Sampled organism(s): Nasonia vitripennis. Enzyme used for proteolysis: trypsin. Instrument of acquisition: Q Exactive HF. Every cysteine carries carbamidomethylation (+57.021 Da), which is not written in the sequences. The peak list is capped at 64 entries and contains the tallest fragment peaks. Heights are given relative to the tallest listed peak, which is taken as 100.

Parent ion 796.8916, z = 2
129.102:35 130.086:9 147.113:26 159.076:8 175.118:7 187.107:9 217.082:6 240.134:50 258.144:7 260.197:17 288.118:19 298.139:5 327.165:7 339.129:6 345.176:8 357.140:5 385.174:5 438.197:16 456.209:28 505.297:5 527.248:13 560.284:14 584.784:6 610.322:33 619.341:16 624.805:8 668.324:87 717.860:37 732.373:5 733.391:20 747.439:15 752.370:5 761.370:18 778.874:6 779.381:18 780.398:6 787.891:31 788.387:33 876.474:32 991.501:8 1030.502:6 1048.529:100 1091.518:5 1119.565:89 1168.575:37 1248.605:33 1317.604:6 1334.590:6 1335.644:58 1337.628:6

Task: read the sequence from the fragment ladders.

The neutral mass calculated from the precursor m/z 796.8916 and charge 2+ is 1591.769 Da.

y ladder as read from the C-terminus, with water plus a proton (19.018) as the base:
y1 147.113: +128.095 = K
y2 260.197: +113.084 = L/I
y? 505.297: +245.100 = a gap (could be M + N, in either order)
y? 619.341: +114.044 = N
y? 747.439: +128.098 = K
y? 876.474: +129.035 = E
y? 991.501: +115.027 = D
y? 1048.529: +57.028 = G
y? 1119.565: +71.036 = A
y? 1248.605: +129.040 = E
y? 1335.644: +87.039 = S
From the end of the y ladder to the whole peptide (MH+): 257.13 = a gap (could be A + W, or E + K, or R + T, in either order)

b series from the N-terminal end, starting value H+ (1.007):
b2 159.076: +158.069 = a gap (could be A + S, or G + T, in either order)
b3 258.144: +99.068 = V
b4 345.176: +87.032 = S

Partial sequence: [gap 158.069]VSEAGDEKN[gap 245.100]LK. L is written for L/I.

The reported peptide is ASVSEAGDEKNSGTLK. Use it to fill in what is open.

The gap of 158.069 is AS, calculated 158.069.
The gap of 245.100 is SGT, calculated 245.101.
Whole peptide: calculated 1591.769 Da, measured 1591.769.

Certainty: 99%
Ions assigned: y1-H2O 129.102 | y1-NH3 130.086 | y1 147.113 | b2 159.076 | int(SV) 187.107 | int(SE) 217.082 | b3-H2O 240.134 | b3 258.144 | y2 260.197 | int(SEA) 288.118 | b4-H2O 327.165 | b4 345.176 | b5-H2O 456.209 | y5 505.297 | b6-H2O 527.248 | y11++ 560.284 | y6 619.341 | y12++ 624.805 | y13++ 668.324 | y14++ 717.860 | y7 747.439 | y15-H2O++ 752.370 | y15++ 761.370 | precursor-H2O++ 787.891 | precursor-NH3++ 788.387 | y8 876.474 | y9 991.501 | y10-H2O 1030.502 | y10 1048.529 | y11 1119.565 | y12 1248.605 | y13-H2O 1317.604 | y13 1335.644